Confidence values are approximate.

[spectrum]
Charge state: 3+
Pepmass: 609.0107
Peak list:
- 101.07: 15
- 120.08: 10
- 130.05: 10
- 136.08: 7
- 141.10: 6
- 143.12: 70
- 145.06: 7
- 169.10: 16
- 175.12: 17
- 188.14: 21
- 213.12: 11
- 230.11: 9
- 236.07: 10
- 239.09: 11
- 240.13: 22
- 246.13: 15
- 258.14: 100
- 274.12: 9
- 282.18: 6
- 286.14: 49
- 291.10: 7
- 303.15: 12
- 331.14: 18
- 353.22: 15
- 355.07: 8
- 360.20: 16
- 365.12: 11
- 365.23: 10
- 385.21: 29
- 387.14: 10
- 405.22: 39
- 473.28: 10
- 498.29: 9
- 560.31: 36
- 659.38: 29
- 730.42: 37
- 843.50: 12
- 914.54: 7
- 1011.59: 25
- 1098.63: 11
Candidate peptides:
- (+57.02)-DIVLTQSPALAVSLGQR (tentative, 60%)
- D(+57.02)IVLTQSPALAVSLGQR (speculative, 10%)
Too few site-determining ions to place the modification firmly.
Precursor neutral mass: 1824.010 Da
Fragment annotation, assuming the first:
ion	m/z
immonium Q	101.07
internal-PA-CO	141.10
a1+	145.06
internal-PA	169.10
y1+	175.12
internal-TQ	230.11
a2+	258.14
internal-PAL	282.18
b2+	286.14
internal-PALA	353.22
y3+	360.20
b3+	385.21
y4+	473.28
b4+	498.29
y5+	560.31
y6+	659.38
y7+	730.42
y8+	843.50
y9+	914.54
y10+	1011.59
y11+	1098.63

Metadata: organism=Rattus norvegicus. Conditions of this sample: method: nanoLC-MS/MS, data-dependent acquisition, label-free. Enzyme: trypsin.